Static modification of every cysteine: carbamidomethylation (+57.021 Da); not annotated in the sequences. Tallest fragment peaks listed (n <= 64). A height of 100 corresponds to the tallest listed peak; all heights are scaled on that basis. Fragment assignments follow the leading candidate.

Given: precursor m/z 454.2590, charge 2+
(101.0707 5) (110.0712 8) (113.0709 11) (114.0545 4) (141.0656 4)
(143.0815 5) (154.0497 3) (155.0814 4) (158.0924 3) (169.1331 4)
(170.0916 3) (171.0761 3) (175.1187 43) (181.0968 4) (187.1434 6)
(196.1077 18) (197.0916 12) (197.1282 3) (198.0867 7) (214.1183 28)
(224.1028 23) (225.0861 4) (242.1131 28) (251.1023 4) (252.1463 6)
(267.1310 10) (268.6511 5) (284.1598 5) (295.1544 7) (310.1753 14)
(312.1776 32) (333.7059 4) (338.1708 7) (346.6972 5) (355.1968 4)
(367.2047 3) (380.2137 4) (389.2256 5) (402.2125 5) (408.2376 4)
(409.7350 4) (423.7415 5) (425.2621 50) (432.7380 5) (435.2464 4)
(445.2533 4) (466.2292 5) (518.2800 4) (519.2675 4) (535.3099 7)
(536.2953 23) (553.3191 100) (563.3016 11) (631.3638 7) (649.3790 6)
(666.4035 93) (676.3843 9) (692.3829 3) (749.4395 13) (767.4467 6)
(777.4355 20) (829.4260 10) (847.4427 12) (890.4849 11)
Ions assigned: 101.0707 immonium Q | 110.0712 immonium H | 155.0814 b2 | 158.0924 y1-NH3 | 175.1187 y1 | 214.1183 a3 | 224.1028 b3-H2O | 242.1131 b3 | 268.6511 y4-NH3++ | 295.1544 y2-NH3 | 312.1776 y2 | 333.7059 y5++ | 355.1968 b4 | 367.2047 b7++ | 408.2376 y3-NH3 | 425.2621 y3 | 445.2533 parent-H2O++ | 466.2292 b5-NH3 | 535.3099 y4-H2O | 536.2953 y4-NH3 | 553.3191 y4 | 649.3790 y5-NH3 | 666.4035 y5
Best match: GPSLQLHR
P(correct): 0.75
Next best: none of these (prob. 0.25)
Observed mass: 906.503 Da

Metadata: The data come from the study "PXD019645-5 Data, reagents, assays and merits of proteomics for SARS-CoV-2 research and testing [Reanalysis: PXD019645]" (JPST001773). The proteins had been digested by trypsin. Source instrument: Orbitrap Fusion Lumos.